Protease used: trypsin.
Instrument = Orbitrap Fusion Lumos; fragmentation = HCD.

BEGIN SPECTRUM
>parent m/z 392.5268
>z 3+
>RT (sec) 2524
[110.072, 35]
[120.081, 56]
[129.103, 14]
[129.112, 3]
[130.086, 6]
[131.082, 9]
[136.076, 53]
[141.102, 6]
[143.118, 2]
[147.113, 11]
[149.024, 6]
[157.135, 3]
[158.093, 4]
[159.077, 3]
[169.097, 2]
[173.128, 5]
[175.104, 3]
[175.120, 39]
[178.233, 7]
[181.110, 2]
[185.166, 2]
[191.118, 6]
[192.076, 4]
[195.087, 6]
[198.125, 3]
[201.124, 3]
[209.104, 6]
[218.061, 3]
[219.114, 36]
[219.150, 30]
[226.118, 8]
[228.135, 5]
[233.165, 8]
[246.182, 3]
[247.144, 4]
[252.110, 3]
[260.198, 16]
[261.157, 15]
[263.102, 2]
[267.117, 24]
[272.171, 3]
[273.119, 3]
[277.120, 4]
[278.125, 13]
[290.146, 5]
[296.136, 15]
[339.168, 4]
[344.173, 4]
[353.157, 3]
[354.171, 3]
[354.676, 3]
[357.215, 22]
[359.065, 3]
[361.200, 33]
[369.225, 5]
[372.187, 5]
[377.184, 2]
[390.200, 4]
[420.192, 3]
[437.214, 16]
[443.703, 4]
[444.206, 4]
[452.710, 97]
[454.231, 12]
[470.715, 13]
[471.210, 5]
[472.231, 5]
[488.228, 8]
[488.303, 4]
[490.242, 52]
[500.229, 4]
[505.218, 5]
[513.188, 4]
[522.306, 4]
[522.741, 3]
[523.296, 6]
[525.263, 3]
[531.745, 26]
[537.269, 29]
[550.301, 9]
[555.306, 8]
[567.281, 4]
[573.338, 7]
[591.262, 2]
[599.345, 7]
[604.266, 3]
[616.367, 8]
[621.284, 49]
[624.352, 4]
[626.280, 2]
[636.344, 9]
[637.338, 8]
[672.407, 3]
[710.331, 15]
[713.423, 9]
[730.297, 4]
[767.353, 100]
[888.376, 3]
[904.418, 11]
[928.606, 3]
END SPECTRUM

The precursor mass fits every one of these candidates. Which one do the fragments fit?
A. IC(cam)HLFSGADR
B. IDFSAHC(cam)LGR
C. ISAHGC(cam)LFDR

Candidate C.

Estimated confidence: 99%
Interpreted peaks: 767.353: y6, 452.710: y7(2+), 120.081: immonium F, 175.120: y1, 219.114: y3(2+), 110.072: immonium H, 531.745: y9(2+), 437.214: y3, 710.331: y5, 296.136: internal SAH, 278.125: internal SAH-18, 904.418: y7, 131.082: internal SA-28, 550.301: y4, 488.228: y8(2+), 195.087: internal HG, 209.104: internal AH, 173.128: a2, 290.146: y2, 444.206: y7-18(2+) 13C, 443.703: y7-18(2+), 158.093: y1-17, 522.741: y9-18(2+), 273.119: y2-17, 420.192: y3-17, 201.124: b2, 353.157: internal SAHG, 218.061: internal GC(cam), 159.077: internal SA, 626.280: b6, 263.102: internal FD, 181.110: internal AH-28